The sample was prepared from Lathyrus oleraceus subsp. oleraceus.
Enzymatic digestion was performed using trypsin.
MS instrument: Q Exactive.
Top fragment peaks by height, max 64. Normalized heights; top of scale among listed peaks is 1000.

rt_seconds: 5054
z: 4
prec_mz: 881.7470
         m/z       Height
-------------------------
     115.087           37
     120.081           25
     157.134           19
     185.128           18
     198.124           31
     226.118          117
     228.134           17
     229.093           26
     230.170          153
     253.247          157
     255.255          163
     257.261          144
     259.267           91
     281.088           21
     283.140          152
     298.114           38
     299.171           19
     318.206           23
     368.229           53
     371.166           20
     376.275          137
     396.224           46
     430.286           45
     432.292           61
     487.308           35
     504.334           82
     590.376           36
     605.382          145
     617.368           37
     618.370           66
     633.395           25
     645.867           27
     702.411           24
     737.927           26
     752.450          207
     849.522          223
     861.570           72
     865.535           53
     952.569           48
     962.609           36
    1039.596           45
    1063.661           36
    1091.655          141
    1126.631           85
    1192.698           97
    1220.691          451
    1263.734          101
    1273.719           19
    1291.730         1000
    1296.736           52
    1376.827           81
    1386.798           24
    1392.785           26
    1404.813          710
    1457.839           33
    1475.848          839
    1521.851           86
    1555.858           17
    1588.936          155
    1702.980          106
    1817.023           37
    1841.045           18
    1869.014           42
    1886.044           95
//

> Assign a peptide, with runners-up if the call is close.
  [TMT6plex]-FK[TMT6plex]DLEEAIALNNSVPQGLSSSIFTQK[TMT6plex]: 99%

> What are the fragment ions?
b(7)+ = 1291.73, b(9)+ = 1475.85, b(8)+ = 1404.81, b(6)+ = 1220.69, b(3)+ = 849.52, y(4)+ = 752.45, b(10)+ = 1588.94, whole tag = 230.17, internal PQG = 283.14, y(3)+ = 605.38, b(5)+ = 1091.66, y(1)+ = 376.28, internal PQ = 226.12, b(11)+ = 1702.98, a(7)+ = 1263.73, a(6)+ = 1192.70, b(13)-H2O+ = 1886.04, y(12)+ = 1521.85, y(8)+ = 1126.63, y(2)+ = 504.33, a(8)+ = 1376.83, y(5)+ = 865.54, y(10)+ = 1296.74, y(6)+ = 952.57, internal PQGL = 396.22, y(7)+ = 1039.60, b(12)+ = 1817.02, a(5)+ = 1063.66, b(4)+ = 962.61, y(2)-NH3+ = 487.31, b(9)-H2O+ = 1457.84, internal PQ-CO = 198.12, internal NN = 229.09, imm. F = 120.08, b(8)-H2O+ = 1386.80, internal AI-CO = 157.13, internal ALN = 299.17, b(7)-H2O+ = 1273.72, internal AI = 185.13, internal LN = 228.13

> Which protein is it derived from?
Aldehyde dehydrogenase family 7 member A1 (P25795, Pisum sativum), residues 407 to 432 (shared; other genes: 1).

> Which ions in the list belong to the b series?
b3, b4, b5, b6, b7, b8, b9, b10, b11 and b12.